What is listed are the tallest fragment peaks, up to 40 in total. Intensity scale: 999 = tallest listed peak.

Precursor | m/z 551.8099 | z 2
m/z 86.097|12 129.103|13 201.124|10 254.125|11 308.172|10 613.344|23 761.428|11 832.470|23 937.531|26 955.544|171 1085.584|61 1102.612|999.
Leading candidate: NRATGIPARF
P(correct): 90%
Other candidates: none close
Chemical formula: C48H79N17O13
Calculated mass: 1101.6043 Da
Precursor error: +0.8 ppm
Explained intensity: 81%
Assignments:
| m/z | ion |
|---|---|
| 86.097 | imm. L/I |
| 254.125 | b2-NH3+ |
| 613.344 | b6+ |
| 761.428 | y7+ |
| 832.470 | y8+ |
| 937.531 | b9+ |
| 1102.612 | prec+ |

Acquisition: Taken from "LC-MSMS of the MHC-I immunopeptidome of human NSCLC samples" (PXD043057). Species: Homo sapiens. The sample: material: lung tumor tissue; clinical group: non-small cell lung carcinoma; extract: MHC class I immunoprecipitation (W6/32), eluted peptides. These are peptides measured without any protease digest. Instrument = orbitrap.